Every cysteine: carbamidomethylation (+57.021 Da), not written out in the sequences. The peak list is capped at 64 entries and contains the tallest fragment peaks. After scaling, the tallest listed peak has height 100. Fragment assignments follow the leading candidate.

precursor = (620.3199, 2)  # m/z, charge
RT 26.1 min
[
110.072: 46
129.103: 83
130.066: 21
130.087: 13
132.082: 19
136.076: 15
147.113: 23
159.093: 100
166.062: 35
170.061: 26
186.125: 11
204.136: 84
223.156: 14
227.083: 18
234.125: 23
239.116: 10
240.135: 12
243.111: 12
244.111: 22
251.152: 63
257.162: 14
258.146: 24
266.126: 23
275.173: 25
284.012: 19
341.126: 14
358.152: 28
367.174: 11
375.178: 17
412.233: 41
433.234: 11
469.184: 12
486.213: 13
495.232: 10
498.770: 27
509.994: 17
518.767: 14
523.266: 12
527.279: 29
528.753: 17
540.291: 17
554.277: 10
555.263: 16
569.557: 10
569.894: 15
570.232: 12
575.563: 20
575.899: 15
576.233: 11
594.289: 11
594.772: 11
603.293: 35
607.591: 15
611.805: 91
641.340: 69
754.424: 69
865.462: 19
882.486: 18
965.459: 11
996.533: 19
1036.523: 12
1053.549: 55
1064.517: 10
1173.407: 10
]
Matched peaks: y_1 +K 147.113; y_2 +Q 275.173; y_3 +H 412.233; y_4 +Q 540.291; y_5 +T 641.340; y_6 +L 754.424; y_7 +Q 882.486; y_8 +N 996.533; y_8²⁺ 498.770; y_9 +G 1053.549; y_9²⁺ 527.279; b_2 +WG 244.111; b_3 +N 358.152; b_4 +Q 486.213; b_8 965.459; y_1-H2O 129.103; y_1-NH3 130.087; y_2-H2O 257.162; y_2-NH3 258.146; y_4-NH3 523.266; y_7-NH3 865.462; y_7-NH3²⁺ 433.234; y_9-NH3 1036.523; y_9-NH3²⁺ 518.767; b_3-NH3 341.126; b_4-NH3 469.184; precursor-NH3²⁺ 611.805; internal NQ 243.111; internal QH 266.126; internal TQH 367.174; internal TQHQ 495.232; imm(H) 110.072; imm(W) 159.093
Potential peptides:
- WGNQLTQHQK | 99%
PTMs: none; Molecular formula: C54H82N18O16; Matched intensity: 61%; Protein: Zinc finger protein 331 (ZNF331, Q9NQX6); Position in protein: 170-179; Species: Homo sapiens; Residues whose order the peaks leave open: none

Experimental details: The specimen is from Homo sapiens. Enzyme used for proteolysis: trypsin. Fragmentation used: HCD.